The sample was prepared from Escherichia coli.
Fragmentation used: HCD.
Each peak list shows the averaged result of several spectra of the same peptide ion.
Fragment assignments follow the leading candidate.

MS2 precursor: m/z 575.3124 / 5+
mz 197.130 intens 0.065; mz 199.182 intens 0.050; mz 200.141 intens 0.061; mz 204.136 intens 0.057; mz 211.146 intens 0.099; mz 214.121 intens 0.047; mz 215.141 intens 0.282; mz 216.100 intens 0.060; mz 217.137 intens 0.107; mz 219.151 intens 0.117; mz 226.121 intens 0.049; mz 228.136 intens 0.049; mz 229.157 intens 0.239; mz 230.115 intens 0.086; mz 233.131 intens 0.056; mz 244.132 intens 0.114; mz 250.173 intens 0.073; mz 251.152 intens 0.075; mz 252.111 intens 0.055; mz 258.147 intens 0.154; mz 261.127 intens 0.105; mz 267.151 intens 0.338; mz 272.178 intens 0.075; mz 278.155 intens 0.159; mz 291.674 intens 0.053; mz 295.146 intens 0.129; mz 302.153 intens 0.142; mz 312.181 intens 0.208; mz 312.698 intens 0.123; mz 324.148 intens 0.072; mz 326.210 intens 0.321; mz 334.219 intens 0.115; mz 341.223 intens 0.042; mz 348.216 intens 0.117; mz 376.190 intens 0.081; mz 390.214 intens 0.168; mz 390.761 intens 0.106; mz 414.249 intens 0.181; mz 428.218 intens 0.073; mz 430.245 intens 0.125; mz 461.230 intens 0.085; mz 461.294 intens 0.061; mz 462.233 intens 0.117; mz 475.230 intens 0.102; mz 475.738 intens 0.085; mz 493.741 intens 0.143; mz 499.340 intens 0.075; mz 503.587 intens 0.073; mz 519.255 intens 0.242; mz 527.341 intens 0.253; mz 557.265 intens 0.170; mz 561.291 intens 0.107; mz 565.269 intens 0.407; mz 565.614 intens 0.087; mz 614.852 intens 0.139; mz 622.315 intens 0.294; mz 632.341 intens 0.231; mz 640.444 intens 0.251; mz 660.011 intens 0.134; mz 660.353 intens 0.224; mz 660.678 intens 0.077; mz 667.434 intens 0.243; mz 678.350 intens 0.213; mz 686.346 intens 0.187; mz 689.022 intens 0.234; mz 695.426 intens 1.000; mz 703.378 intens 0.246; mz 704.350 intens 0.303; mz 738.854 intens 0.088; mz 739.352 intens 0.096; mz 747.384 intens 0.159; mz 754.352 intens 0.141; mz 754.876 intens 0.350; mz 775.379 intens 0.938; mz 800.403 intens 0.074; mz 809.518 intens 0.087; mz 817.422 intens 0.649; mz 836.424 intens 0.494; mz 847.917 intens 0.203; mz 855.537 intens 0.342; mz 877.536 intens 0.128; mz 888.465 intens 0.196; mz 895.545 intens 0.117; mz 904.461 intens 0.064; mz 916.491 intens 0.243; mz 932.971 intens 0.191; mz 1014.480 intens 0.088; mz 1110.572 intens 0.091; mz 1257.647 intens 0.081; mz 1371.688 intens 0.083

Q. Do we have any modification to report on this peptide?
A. Modifications to report: none.

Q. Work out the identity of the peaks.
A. b3 = 258.147, b6 2+ = 312.698, b7 2+ = 348.216, y3 = 390.214, b4 = 414.249, int NALE = 428.218, y13 3+ = 503.587, y4 = 519.255, y14 3+ = 565.614, y16 3+ = 622.315, y5 = 632.341, y17 3+ = 660.011, y17 3+ M+1 = 660.353, y17 3+ M+2 = 660.678, a7 = 667.434, y12 2+ = 686.346, y18 3+ = 689.022, b7 = 695.426, y6 = 703.378, y13 2+ = 754.876, y7-NH3 = 800.403, y7 = 817.422, y14 2+ = 847.917, b9-H2O = 877.536, b9 = 895.545, y15 2+ = 904.461, y8 = 916.491, y16 2+ = 932.971, y10 = 1110.572, y11 = 1257.647, y12 = 1371.688

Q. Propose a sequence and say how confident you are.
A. SGLRLPALSLGLWHNFGHVNALESQR
Match confidence: 99%
Other possibilities: none in contention

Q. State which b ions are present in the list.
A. b3, b4, b6, b7 and b9.

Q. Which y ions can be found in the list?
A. y3, y4, y5, y6, y7, y8, y10, y11, y12, y13, y14, y15, y16, y17 and y18.